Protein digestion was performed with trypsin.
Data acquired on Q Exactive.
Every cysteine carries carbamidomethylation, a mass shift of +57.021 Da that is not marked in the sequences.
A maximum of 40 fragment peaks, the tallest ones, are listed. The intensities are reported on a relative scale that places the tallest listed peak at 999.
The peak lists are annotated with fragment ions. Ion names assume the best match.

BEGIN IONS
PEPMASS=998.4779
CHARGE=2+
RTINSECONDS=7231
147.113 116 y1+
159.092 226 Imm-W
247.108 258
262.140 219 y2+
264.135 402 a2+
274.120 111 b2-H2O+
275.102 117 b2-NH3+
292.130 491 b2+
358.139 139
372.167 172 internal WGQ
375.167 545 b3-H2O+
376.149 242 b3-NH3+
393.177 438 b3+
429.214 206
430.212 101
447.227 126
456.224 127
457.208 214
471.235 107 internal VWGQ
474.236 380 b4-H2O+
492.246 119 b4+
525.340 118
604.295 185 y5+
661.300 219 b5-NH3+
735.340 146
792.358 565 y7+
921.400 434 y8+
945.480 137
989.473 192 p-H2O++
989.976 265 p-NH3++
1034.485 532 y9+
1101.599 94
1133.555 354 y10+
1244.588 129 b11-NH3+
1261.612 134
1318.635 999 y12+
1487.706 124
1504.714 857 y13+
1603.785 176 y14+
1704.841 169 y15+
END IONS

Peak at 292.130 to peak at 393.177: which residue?
That is a gap of 101.047, so it matches threonine (T) (residue mass 101.048).

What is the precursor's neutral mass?
1994.941 Da, which is the difference m/z − 1.00728 multiplied by 2.

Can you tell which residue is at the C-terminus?
Lysine (K).

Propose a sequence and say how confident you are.
QYTVWGQVIEGMENVDK
Match confidence: very strong, 99%
Could also be: none